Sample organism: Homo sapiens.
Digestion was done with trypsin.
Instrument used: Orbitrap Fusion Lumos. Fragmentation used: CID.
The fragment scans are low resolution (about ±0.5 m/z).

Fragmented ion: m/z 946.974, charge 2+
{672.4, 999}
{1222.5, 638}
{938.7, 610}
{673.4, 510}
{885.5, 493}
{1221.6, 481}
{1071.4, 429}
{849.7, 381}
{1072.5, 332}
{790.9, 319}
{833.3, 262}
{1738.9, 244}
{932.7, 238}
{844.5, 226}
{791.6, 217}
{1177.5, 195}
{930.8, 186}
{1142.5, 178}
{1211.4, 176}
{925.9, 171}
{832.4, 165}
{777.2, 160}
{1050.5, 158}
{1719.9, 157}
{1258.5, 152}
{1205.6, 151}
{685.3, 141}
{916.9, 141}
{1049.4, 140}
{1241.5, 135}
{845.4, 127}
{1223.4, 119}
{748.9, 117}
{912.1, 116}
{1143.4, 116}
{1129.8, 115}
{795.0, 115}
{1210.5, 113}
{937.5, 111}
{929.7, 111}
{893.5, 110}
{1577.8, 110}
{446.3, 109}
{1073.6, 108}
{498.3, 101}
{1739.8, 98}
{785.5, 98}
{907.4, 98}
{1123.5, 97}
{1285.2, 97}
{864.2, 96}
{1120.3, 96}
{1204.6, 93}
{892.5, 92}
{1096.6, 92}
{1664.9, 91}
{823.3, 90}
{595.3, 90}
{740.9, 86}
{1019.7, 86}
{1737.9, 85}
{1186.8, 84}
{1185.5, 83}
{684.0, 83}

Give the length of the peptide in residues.
15 residues.

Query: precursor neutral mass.
Mass (neutral) 1891.933 Da, computed as (m/z − 1.00728) × 2.

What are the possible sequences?
(+229.16)-SEC(+45.99)LNNIGDSSPLIR [very high]

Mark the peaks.
y4 = 498.3, y6 = 672.4, y8 = 844.5, y10 = 1071.4, y11 = 1185.5, b2 = 446.3, b3 = 595.3, b7 = 1049.4, b9 = 1221.6, b9-NH3 = 1204.6, y6 isotope = 673.4, y8 isotope = 845.4, y10 isotope = 1072.5

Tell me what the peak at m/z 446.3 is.
Peak m/z 446.3 -> b2: the first 2 residues (SE), charge 1+.

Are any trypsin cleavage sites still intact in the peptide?
No.

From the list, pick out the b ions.
b2, b3, b7 and b9.